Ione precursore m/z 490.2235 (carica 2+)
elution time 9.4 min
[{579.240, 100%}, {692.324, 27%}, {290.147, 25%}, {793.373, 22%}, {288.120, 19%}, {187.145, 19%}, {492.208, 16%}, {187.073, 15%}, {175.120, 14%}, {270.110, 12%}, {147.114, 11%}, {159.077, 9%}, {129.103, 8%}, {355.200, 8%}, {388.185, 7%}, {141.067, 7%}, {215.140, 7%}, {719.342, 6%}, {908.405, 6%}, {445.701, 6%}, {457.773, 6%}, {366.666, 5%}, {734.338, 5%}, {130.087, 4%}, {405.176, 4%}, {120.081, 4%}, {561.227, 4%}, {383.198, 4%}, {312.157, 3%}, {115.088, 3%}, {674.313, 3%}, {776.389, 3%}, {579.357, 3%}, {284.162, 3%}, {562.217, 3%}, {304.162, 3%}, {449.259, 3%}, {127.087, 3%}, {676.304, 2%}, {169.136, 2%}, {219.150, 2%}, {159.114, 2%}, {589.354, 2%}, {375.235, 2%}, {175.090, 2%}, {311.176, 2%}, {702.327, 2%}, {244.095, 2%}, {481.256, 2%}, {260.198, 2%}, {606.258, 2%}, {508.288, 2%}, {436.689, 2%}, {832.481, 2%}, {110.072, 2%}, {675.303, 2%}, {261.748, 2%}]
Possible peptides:
  ADTLSSDDR (99%)
Mods: none | Formula: C37H62N12O19 | Theoretical neutral mass: 978.4254 Da | Precursor error: +7.2 ppm | Bond coverage: 8 of 8 | Order taken from the database: none
Assignments: 579.240 -> y5, 692.324 -> y6, 290.147 -> y2, 793.373 -> y7, 288.120 -> b3, 187.145 -> internal TL-CO, 492.208 -> y4, 187.073 -> b2, 175.120 -> y1, 270.110 -> b3-H2O, 159.077 -> a2, 388.185 -> y7-H2O++, 215.140 -> internal TL, 908.405 -> y8, 445.701 -> y8-H2O++, 405.176 -> y3, 561.227 -> y5-H2O, 383.198 -> b4-H2O, 674.313 -> y6-H2O, 562.217 -> y5-NH3, 675.303 -> y6-NH3

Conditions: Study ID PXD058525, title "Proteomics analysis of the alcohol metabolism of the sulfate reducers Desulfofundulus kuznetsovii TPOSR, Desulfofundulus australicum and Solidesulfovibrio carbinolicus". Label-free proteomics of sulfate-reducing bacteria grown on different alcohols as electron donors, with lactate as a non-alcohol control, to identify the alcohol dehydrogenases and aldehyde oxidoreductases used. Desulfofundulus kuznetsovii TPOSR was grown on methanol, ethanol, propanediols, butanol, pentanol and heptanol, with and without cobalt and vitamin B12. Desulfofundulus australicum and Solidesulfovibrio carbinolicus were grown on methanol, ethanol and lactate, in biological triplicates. Recorded for this sample: material: cells; genotype: wild type; treatment: electron donor: methanol; dose: 20 mM; medium: sulfate basal medium with cobalt and vitamin B12; time: mid-exponential phase. Proteins were subjected to digestion with trypsin. Instrument and fragmentation method: Orbitrap Exploris 480, HCD.